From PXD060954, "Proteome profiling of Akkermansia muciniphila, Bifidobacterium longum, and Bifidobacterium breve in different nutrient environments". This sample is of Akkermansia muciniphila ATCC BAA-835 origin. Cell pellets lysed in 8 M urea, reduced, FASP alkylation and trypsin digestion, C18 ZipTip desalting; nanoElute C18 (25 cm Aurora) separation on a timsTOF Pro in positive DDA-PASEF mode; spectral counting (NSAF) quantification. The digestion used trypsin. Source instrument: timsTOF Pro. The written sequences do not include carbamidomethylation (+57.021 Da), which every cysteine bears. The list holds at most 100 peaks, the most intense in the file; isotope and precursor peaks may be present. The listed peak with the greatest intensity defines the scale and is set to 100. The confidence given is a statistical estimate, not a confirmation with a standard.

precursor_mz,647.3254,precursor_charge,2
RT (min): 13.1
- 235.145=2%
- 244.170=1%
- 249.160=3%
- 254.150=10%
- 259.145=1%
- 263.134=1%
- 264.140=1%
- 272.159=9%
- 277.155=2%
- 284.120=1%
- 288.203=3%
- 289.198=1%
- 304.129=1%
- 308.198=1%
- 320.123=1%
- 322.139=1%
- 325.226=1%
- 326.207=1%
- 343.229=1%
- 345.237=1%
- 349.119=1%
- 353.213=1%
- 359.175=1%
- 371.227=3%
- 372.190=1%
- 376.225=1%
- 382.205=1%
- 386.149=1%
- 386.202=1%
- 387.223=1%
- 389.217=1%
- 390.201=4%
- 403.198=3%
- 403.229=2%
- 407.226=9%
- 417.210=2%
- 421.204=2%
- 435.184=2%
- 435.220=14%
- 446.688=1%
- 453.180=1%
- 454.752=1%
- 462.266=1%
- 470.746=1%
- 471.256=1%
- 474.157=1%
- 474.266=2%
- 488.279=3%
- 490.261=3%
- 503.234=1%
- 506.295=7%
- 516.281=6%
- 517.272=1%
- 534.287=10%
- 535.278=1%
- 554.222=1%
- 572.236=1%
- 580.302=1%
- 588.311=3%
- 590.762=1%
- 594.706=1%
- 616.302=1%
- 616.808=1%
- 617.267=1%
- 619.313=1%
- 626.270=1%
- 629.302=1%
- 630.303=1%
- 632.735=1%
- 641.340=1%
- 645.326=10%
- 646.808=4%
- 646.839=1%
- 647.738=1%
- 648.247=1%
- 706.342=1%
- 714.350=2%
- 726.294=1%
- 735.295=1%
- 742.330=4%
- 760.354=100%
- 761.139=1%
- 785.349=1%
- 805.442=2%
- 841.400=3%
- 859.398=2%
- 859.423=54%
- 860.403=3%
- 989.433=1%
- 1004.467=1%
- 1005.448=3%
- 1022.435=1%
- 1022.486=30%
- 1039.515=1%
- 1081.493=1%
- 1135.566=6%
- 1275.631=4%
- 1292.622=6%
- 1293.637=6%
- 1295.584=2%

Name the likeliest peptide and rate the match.
GTIYVN(deam)GNADIR - confident

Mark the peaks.
y7 760.354 | y8 859.423 | y9 1022.486 | b4 435.220 | b3-18 254.150 | y6 645.326 | b5 534.287 | b3 272.159 | a4 407.226 | a5 506.295 | b5-18 516.281 | p 1293.637 | y10 1135.566 | y5 588.311 | y8-18 841.400 | y2 288.203 | y9-17 1005.448 | internal-IY-28 249.160 | internal-IY 277.155 | y4 474.266 | b4-18 417.210 | y3 403.229 | y8-18(2+) 421.204 | internal-YVN(deam)G 435.184 | internal-IYV 376.225 | y9-17(2+) 503.234 | y9-18 1004.467 | y3-17 386.202 | b7 706.342

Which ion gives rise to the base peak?
m/z 760.354 corresponds to y7, i.e. the last 7 residues (NGNADIR), charge 1+.

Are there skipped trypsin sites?
Missed sites: 0.